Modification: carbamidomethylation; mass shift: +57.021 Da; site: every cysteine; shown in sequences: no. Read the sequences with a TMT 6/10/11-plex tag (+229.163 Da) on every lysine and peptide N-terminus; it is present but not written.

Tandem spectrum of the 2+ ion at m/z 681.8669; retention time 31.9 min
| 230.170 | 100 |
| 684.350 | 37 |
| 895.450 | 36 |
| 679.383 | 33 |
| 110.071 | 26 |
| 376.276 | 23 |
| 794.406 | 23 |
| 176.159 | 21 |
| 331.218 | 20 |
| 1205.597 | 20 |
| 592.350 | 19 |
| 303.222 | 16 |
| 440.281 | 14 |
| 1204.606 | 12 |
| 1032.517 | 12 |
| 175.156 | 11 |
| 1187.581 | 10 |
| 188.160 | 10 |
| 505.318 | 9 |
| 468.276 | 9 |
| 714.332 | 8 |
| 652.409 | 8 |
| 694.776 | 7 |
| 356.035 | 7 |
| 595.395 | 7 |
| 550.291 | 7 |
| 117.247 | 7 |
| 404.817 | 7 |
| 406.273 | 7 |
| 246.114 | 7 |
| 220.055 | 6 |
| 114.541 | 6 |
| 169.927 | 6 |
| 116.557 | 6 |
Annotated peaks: 110.071 [imm(H)]; 230.170 [tag ion]; 303.222 [a1]; 331.218 [b1]; 376.276 [y1]; 440.281 [a2]; 468.276 [b2]; 505.318 [y2]; 592.350 [y3]; 679.383 [y4]; 684.350 [b4]; 794.406 [y5]; 895.450 [y6]; 1032.517 [y7]
Putative peptide: THTDSSEK (prob. 0.99)
Mods: only the fixed ones; Molecular formula: C51[13C]8H97N13[15N]2O21; Calculated mass: 1361.7193 Da; Precursor mass error: -0.0 ppm; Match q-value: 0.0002; Organism: Homo sapiens; Measured neutral mass: 1361.719 Da; Order taken from the database: none

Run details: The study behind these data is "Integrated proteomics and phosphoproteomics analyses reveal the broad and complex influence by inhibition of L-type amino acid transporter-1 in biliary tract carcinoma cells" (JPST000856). The analysed material came from Homo sapiens. The sample: strain: KKU-213; material: biliary tract cancer cells; extract: whole proteome. The protease used was trypsin. Note that the instrument was Q Exactive.